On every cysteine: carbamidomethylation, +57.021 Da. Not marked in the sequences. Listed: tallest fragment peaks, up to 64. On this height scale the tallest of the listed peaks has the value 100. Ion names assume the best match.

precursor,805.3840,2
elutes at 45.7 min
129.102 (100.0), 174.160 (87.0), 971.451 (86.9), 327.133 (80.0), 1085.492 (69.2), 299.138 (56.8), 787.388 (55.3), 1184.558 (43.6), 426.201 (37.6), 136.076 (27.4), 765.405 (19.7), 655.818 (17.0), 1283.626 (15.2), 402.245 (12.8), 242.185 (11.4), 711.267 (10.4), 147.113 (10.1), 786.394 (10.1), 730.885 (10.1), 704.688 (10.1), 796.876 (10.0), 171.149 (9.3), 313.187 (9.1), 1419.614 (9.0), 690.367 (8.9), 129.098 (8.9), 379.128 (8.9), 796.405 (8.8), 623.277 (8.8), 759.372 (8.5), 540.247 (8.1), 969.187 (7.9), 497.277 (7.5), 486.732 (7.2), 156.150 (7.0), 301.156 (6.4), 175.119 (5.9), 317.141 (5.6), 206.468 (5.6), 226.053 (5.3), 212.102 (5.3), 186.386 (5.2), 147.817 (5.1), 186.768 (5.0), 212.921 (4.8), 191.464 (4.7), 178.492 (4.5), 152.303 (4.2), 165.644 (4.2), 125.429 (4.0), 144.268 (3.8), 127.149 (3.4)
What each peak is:
mz,ion
971.451,y8
327.133,b2
1085.492,y9
299.138,a2
1184.558,y10
426.201,b3
136.076,immonium Y
1283.626,y11
402.245,y3
313.187,VVN internal
759.372,y6
175.119,y1
212.102,NP internal
Plausible peptides:
1) YYVVNPDNNENLR	0.99
PTMs: none
Molecular formula: C70H104N20O24
Theoretical neutral mass: 1608.7532 Da
Explained intensity: 47%
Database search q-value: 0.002
Cleavage: one end was not made by the enzyme

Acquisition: The enzyme used for digestion was trypsin. For these measurements the instrument was Q Exactive HF.